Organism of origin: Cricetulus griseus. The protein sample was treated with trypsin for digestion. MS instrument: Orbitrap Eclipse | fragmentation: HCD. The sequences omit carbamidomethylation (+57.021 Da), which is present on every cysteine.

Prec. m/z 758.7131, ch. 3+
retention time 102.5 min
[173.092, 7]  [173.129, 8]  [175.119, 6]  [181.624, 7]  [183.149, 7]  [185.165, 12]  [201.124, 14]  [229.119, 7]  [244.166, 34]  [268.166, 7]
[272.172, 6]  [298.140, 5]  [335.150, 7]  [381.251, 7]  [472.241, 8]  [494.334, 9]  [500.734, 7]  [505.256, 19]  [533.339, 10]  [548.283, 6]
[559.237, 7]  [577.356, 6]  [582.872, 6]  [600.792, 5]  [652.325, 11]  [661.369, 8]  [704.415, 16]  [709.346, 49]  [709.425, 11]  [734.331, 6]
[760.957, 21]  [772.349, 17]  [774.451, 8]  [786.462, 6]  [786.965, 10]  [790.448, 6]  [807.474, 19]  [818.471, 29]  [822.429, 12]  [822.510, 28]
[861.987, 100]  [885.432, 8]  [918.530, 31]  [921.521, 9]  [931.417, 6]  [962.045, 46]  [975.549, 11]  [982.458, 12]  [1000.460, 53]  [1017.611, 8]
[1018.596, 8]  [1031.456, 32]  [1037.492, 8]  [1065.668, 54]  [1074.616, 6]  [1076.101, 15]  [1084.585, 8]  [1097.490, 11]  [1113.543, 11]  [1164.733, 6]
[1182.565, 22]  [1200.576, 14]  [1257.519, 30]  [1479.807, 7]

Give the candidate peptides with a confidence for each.
#1 GPILLAQNPICDCLGFGICR - very high

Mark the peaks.
175.119 y1, 268.166 b3, 335.150 y2, 381.251 b4, 494.334 b5, 505.256 y4, 652.325 y5, 709.346 y6, 734.331 y12²⁺, 790.448 b8-NH3, 807.474 b8, 822.429 y7, 982.458 y8, 1017.611 b10, 1097.490 y9, 1257.519 y10
Probable second peptide in the scan: DKLDGNELDLSLSDLNEVPVKELAALPK/4 at m/z 759.66, with 244.166 y2, 472.241 b4, 772.349 b7, 885.432 b8, 1000.460 b9, 1065.668 y10, 1113.543 b10, 1164.733 y11, 1200.576 b11